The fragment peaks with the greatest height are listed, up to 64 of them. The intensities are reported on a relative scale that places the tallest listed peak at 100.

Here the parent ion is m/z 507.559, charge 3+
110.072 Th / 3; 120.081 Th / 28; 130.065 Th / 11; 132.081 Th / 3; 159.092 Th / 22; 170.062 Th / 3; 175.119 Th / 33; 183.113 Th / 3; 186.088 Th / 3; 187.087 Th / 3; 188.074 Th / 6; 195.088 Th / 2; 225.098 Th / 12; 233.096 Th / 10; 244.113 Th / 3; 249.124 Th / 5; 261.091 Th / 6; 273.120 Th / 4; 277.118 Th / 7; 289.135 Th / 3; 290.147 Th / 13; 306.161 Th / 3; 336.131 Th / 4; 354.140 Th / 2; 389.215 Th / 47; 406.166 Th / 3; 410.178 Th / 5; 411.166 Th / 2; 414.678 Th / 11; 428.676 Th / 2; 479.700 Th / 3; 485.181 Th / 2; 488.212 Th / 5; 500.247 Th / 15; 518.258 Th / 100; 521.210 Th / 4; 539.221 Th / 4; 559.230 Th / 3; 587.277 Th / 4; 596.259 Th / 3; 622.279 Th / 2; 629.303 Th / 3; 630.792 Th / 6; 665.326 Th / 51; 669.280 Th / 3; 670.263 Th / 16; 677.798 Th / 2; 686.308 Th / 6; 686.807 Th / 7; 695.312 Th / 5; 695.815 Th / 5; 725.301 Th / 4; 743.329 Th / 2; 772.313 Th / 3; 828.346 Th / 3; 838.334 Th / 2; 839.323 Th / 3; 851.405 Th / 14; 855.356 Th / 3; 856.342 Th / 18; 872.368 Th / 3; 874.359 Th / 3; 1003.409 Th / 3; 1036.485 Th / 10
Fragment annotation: imm. H (110.072), imm. F (120.081), imm. W (159.092), y1 (175.119), GQ internal (186.088), HG internal (195.088), SH internal (225.098), a2 (233.096), FE-CO internal (249.124), b2 (261.091), y2-NH3 (273.120), FE internal (277.118), y2 (290.147), Q(+0.98)SH-H2O internal (336.131), Q(+0.98)SH internal (354.140), y3 (389.215), SHGQ internal (410.178), Q(+0.98)SHG internal (411.166), b7++ (428.676), b4 (485.181), y4-H2O (500.247), y4 (518.258), y9++ (587.277), y10-NH3++ (622.279), y10++ (630.792), y5 (665.326), b6 (670.263), y11-H2O++ (686.308), y11-NH3++ (686.807), y11++ (695.312), y11++ M+1 (695.815), a7 (828.346), b7-H2O (838.334), b7-NH3 (839.323), y6 (851.405), b7 (856.342), b8 (1003.409), y8 (1036.485)
Possible sequences:
1) MQ(+0.98)SHGQWFEVDR (confidence 0.99)
Share of listed intensity explained: 83%
Cleavages seen: 10 of 11
Organism: Homo sapiens

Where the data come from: The sample is from Homo sapiens. The digesting enzyme was trypsin. MS/MS fragmentation: HCD.